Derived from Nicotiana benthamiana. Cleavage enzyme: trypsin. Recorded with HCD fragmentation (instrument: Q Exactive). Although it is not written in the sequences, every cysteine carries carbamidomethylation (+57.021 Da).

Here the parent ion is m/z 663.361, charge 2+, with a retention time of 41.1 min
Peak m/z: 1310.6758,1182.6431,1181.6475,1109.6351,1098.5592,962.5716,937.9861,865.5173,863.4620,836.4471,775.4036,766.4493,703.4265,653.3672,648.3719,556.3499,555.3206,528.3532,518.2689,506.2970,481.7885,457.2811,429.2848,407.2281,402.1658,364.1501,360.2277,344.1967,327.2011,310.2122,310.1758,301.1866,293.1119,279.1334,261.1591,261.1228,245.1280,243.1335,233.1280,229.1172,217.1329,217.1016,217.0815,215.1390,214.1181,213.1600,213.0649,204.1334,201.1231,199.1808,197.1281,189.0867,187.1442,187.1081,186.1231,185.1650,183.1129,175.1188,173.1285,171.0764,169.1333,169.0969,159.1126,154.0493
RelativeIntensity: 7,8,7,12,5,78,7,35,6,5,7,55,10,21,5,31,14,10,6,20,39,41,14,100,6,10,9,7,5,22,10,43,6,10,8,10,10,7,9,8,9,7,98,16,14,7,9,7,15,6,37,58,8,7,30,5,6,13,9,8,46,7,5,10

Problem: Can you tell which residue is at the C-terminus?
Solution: That is lysine (K).

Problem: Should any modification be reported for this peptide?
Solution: No, there is none to report.

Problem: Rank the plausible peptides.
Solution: SEFPVLFVPYK, probability 0.99

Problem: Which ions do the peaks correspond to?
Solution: 310.18 is y2; 407.23 is y3; 506.30 is y4; 653.37 is y5; 766.45 is y6; 865.52 is y7; 962.57 is y8; 481.79 is y8^2; 1109.64 is y9; 555.32 is y9^2; 217.08 is b2; 364.15 is b3; 189.09 is a2; 169.13 is PV-CO internal; 185.17 is VL-CO internal; 197.13 is PV internal; 213.16 is VL internal; 217.13 is FP-CO internal; 233.13 is PY-CO internal; 245.13 is FP internal; 261.12 is PY internal; 261.16 is LF internal; 310.21 is PVL internal; 344.20 is FPV internal; 360.23 is VLF internal; 457.28 is FPVL internal; 556.35 is PVLFV internal

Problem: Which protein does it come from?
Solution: Protein SSUH2 homolog isoform X1 (LOC104227809, A0A1U7WIG7, Nicotiana sylvestris), residues 189 to 199 (not unique: other genes encoding it, 1).

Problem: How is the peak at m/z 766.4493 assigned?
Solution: The peak at m/z 766.4493 is y6: the last 6 residues (LFVPYK), charge 1+.

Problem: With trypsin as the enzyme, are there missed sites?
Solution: The peptide contains none.